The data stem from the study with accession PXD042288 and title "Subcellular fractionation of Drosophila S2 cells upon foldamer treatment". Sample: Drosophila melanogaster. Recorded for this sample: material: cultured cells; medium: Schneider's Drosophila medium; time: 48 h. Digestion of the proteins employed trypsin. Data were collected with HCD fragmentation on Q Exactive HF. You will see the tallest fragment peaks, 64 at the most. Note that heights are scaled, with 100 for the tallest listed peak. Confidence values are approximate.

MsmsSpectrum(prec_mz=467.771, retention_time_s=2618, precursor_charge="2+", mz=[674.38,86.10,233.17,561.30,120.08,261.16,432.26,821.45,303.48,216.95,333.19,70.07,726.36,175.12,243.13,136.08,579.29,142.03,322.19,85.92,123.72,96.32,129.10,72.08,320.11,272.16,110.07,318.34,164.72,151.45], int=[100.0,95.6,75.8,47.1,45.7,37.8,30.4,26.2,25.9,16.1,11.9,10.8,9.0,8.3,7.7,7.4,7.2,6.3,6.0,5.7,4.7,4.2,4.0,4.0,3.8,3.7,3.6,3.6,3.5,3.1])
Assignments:
m/z 72.08: V immonium
m/z 86.10: L/I immonium
m/z 120.08: F immonium
m/z 175.12: y1
m/z 233.17: a2
m/z 243.13: int(LE)
m/z 261.16: b2
m/z 333.19: y3
m/z 432.26: y4
m/z 561.30: y5
m/z 674.38: y6
m/z 821.45: y7
Peptide candidates:
1) IFLEVASR	0.99
PTMs: none; Chemical formula: C43H71N11O12; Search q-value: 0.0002; Protein: SD26038p (Sat, Q8MRT7); Precursor neutral mass: 933.527 Da